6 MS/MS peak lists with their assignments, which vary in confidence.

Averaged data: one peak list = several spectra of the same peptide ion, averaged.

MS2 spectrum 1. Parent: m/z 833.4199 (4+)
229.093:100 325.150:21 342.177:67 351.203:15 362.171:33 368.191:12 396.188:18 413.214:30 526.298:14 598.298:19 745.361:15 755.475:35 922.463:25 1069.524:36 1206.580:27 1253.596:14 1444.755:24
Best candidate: NNIAIITSYNDMLSAHQPYEHYPEIIRK, weak
Marked peaks:
b2+ 229.09
b3-NH3+ 325.15
b3+ 342.18
b4-NH3+ 396.19
b4+ 413.21
b5+ 526.30
y6+ 755.48
y11+ 1444.76

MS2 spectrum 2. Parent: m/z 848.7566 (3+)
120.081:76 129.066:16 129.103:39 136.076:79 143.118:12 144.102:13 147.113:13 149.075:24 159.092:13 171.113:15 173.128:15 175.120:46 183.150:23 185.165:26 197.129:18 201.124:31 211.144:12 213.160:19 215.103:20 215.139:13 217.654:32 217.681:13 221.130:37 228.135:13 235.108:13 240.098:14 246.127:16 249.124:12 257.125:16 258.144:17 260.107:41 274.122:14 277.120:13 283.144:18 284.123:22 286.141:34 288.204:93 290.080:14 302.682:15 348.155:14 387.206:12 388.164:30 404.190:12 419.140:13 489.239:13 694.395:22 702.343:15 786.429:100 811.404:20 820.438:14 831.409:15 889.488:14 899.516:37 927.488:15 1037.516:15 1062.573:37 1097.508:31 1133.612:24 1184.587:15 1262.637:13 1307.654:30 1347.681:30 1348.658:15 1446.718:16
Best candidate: MQQLQQNNIVYFDLDKYDIR, strong
Marked peaks:
imm. F 120.08
imm. Y 136.08
y1+ 175.12
b2+ 260.11
y2+ 288.20
b3+ 388.16
y5+ 694.40
y8+ 1037.52
y9+ 1184.59
y10+ 1347.68
y11+ 1446.72

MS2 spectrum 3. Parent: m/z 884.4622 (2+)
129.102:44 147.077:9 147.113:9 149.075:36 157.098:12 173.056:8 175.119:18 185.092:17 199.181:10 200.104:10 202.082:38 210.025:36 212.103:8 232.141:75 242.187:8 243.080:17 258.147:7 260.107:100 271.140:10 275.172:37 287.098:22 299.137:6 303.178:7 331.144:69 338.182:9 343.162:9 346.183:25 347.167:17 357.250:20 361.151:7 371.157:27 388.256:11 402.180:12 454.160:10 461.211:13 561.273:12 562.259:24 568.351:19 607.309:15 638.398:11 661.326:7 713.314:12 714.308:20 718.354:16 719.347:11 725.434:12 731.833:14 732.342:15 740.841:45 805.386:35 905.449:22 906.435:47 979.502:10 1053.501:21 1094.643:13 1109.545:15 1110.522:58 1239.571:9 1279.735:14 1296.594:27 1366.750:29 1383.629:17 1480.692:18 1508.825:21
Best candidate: MQAASGQLQQSHLLKQ, very strong
Marked peaks:
y1+ 147.08
b2-NH3+ 243.08
y2-NH3+ 258.15
b2+ 260.11
internal-QAA 271.14
y2+ 275.17
b3+ 331.14
internal-SHL 338.18
y3+ 388.26
b4+ 402.18
y5+ 638.40
y6+ 725.43
y9+ 1094.64
y11+ 1279.74
y12+ 1366.75
y14+ 1508.83

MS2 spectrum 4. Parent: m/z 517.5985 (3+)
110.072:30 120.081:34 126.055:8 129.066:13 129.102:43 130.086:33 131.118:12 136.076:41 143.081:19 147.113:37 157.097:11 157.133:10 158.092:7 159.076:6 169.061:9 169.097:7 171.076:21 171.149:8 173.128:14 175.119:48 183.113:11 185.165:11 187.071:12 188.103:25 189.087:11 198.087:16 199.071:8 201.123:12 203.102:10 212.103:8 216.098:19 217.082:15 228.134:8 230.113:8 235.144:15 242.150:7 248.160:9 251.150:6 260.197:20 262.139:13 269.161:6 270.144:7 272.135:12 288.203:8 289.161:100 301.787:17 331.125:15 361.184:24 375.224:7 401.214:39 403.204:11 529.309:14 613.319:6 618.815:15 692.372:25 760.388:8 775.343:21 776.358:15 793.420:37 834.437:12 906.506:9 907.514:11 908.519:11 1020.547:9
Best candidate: NTVSENLTYKPER, very strong
Marked peaks:
imm. Y 136.08
y1-NH3+ 158.09
y1+ 175.12
a2+ 188.10
b2-H2O+ 198.09
b2-NH3+ 199.07
b2+ 216.10
internal-SEN 331.13
y3+ 401.21
y4+ 529.31
y10++ 618.82
y5+ 692.37
y6+ 793.42
y7+ 906.51
y8+ 1020.55

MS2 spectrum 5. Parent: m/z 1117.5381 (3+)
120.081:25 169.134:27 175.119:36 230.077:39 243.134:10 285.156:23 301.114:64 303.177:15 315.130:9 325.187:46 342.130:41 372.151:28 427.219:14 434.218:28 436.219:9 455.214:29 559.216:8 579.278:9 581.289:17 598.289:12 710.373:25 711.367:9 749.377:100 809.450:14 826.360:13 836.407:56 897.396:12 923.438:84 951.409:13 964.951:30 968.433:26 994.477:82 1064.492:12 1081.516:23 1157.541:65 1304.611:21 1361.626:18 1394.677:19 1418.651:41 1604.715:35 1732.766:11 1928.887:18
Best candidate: NDAAPEDIAAIVIEPVQGEGGFYASSPAFMQR, very strong
Marked peaks:
imm. F 120.08
y1+ 175.12
b2+ 230.08
internal-IE 243.13
internal-VQG 285.16
b3+ 301.11
y2+ 303.18
internal-QGE 315.13
internal-PVQ 325.19
internal-PED 342.13
b4+ 372.15
y3+ 434.22
internal-PEDI 455.21
y10++ 579.28
y4+ 581.29
y6+ 749.38
b8+ 826.36
y7+ 836.41
b9+ 897.40
y8+ 923.44
b10-NH3+ 951.41
y18++ 964.95
b10+ 968.43
y9+ 994.48
b11-NH3+ 1064.49
b11+ 1081.52
y10+ 1157.54
y11+ 1304.61
y12+ 1361.63
y13+ 1418.65
y15+ 1604.72
y16+ 1732.77
y18+ 1928.89

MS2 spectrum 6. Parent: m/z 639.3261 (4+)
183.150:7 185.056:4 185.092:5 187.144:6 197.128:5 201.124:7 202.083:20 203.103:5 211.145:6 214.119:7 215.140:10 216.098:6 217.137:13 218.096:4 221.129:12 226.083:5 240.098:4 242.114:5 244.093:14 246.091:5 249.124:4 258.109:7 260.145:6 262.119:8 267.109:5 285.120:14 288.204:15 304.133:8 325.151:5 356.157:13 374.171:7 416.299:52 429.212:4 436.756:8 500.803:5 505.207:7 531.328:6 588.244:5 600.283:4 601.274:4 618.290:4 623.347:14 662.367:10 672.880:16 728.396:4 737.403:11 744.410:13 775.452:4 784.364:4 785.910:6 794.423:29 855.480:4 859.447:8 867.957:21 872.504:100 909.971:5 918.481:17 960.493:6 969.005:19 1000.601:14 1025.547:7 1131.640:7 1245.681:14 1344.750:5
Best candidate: NSTAMLTTFNEVNMKPIMDLRK, very strong
Marked peaks:
internal-PI-CO 183.15
b2-NH3+ 185.06
internal-TT-H2O 185.09
internal-LT-CO 187.14
internal-LT-H2O 197.13
b2+ 202.08
internal-TT 203.10
internal-PI 211.15
internal-VN 214.12
internal-LT 215.14
internal-NE-CO 216.10
internal-NM-CO 218.10
internal-TF-CO 221.13
internal-NE-H2O 226.08
internal-NE 244.09
internal-NM 246.09
internal-TF 249.12
internal-MK 260.15
internal-FN 262.12
b3-H2O+ 285.12
internal-TAM 304.13
b4-H2O+ 356.16
b4+ 374.17
y3+ 416.30
y7++ 436.76
y8++ 500.80
b5+ 505.21
y4+ 531.33
b6-H2O+ 600.28
b6+ 618.29
y10++ 623.35
y5+ 662.37
y11++ 672.88
y12-H2O++ 728.40
y12++ 737.40
y6+ 775.45
y13-NH3++ 785.91
y13++ 794.42
y7-NH3+ 855.48
y14-NH3++ 859.45
y14++ 867.96
y7+ 872.50
y15-NH3++ 909.97
y15++ 918.48
y16-NH3++ 960.49
y16++ 969.01
y8+ 1000.60
y17++ 1025.55
y9+ 1131.64
y10+ 1245.68
y11+ 1344.75

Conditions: This sample is of Escherichia coli origin. The technique used to fragment the peptides was HCD.